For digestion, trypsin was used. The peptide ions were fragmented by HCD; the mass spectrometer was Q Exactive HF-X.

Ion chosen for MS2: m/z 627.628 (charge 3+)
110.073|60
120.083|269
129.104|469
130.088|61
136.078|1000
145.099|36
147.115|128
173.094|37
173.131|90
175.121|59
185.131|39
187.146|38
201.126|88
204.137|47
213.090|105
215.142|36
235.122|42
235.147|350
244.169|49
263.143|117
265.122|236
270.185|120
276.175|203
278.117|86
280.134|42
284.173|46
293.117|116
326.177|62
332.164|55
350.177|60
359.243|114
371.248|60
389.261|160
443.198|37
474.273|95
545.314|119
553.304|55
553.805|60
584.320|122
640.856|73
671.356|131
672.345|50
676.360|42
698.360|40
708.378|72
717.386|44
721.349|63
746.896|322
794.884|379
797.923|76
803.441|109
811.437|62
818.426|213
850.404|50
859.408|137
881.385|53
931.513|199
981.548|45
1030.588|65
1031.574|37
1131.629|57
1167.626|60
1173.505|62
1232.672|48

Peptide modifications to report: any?
Nope.

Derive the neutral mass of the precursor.
(m/z − 1.00728) × 3 = 1879.862 Da.

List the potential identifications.
YEFFRADEDYADIAR
Estimated confidence: very high

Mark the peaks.
120.083 is imm F, 136.078 is imm Y, 175.121 is y1, 265.122 is a2, 293.117 is b2, 359.243 is y3, 474.273 is y4, 545.314 is y5, 708.378 is y6, 721.349 is y12(2+), 794.884 is y13(2+), 850.404 is y14-18(2+), 859.408 is y14(2+), 1173.505 is b9
Probable second peptide in the scan: VYSLGQTTVIFSGAATHK (3+), giving 147.115 is y1, 263.143 is b2, 350.177 is b3, 584.320 is y6, 671.356 is y7, 818.426 is y8, 931.513 is y9, 1030.588 is y10, 1131.629 is y11